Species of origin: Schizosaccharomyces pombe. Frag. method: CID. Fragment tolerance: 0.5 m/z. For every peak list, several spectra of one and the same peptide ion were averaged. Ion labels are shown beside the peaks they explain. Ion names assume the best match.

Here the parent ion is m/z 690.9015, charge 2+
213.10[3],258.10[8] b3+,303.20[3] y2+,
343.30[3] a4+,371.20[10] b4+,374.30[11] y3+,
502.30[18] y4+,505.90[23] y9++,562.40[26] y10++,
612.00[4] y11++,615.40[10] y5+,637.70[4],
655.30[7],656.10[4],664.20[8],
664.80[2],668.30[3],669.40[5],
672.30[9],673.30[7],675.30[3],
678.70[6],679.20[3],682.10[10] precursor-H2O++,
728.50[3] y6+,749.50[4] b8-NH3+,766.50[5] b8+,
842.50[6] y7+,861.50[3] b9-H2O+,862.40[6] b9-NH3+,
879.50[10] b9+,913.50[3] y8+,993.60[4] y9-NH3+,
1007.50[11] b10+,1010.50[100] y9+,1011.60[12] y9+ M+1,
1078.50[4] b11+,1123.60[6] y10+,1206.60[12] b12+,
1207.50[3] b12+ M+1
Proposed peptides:
#1 SAVLPANLLQAQR [almost certain]
PTMs: none; Formula: C60H105N19O18; Calculated monoisotopic mass: 1379.7885 Da; Share of listed intensity explained: 83%; Bond coverage: 11 of 12; Protein: 6-phosphogluconate dehydrogenase, decarboxylating (SPBC660.16, P78812); Position in protein: 437-449; Residues whose order the peaks leave open: S1-A2